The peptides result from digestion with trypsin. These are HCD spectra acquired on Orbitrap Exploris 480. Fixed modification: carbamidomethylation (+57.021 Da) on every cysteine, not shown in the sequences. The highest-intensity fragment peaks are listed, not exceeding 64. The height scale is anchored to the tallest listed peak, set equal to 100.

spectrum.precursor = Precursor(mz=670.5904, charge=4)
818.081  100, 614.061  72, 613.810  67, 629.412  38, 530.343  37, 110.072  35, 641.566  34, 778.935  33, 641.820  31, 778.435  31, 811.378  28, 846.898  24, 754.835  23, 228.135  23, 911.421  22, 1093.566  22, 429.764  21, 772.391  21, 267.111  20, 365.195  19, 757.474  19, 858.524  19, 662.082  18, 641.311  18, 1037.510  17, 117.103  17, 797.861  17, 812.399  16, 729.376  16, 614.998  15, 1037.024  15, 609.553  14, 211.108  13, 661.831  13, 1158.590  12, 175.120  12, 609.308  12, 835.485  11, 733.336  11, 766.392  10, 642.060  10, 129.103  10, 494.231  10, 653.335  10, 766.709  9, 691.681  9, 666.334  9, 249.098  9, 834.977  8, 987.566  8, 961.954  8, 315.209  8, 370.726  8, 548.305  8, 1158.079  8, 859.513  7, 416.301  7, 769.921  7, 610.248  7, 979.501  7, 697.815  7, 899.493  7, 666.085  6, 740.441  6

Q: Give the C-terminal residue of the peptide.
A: The residue is arginine (R).

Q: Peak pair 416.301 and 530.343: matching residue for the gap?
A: Gap: 114.042 | Match: asparagine (N) | Residue mass: 114.043

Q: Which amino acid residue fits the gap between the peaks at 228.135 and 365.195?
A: Spacing 137.060 -> histidine (H), residue mass 137.059.

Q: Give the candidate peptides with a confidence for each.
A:
  VQHELDDAEERADIAETQVNKLR | 0.99

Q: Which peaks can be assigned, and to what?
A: Imm-H at 110.072, y1 at 175.120, b2-NH3 at 211.108, b2 at 228.135, internal HE-H2O at 249.098, internal HE at 267.111, y5²⁺ at 315.209, b3 at 365.195, y6-NH3²⁺ at 370.726, y3 at 416.301, y7²⁺ at 429.764, b4 at 494.231, y4 at 530.343, y14³⁺ at 548.305, y21⁴⁺ at 613.810, y21⁴⁺ isotope at 614.061, y16³⁺ at 614.998, y5 at 629.412, y17³⁺ at 653.335, prec-H2O⁴⁺ at 666.085, prec-NH3⁴⁺ at 666.334, y18³⁺ at 691.681, y19³⁺ at 729.376, y6-NH3 at 740.441, b13²⁺ at 754.835, y6 at 757.474, y20³⁺ at 772.391, b14²⁺ at 811.378, y21³⁺ at 818.081, b15²⁺ at 846.898, y7 at 858.524, b16²⁺ at 911.421, b17²⁺ at 961.954, y17²⁺ at 979.501, y8 at 987.566, y18²⁺ at 1037.024, y19²⁺ at 1093.566, y20²⁺ at 1158.079, y20²⁺ isotope at 1158.590